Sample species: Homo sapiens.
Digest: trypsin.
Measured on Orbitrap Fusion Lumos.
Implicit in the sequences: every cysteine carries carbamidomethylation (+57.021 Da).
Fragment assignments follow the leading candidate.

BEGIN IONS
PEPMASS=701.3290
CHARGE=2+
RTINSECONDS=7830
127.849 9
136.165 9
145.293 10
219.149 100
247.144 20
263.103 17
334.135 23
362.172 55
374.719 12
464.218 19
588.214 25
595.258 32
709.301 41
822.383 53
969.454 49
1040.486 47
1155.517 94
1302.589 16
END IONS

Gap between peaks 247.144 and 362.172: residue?
Measured gap 115.028 versus residue mass 115.027: a match to aspartate (D).

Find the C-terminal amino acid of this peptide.
That is lysine (K).

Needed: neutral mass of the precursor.
1400.643 Da, calculated as (m/z − 1.00728) × 2.

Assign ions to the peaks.
a2 at 219.149, b2 at 247.144, int(FD) at 263.103, b3 at 362.172, y4 at 464.218, y5 at 595.258, y6 at 709.301, y7 at 822.383, y8 at 969.454, y9 at 1040.486, y10 at 1155.517, y11 at 1302.589

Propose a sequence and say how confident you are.
VFDAFLNMMADK
Assignment confidence: very strong

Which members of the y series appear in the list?
y4, y5, y6, y7, y8, y9, y10 and y11.

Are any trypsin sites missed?
None were missed.

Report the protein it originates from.
Phosphatidylinositol 4-kinase alpha (PI4KA, P42356), residues 943 to 954.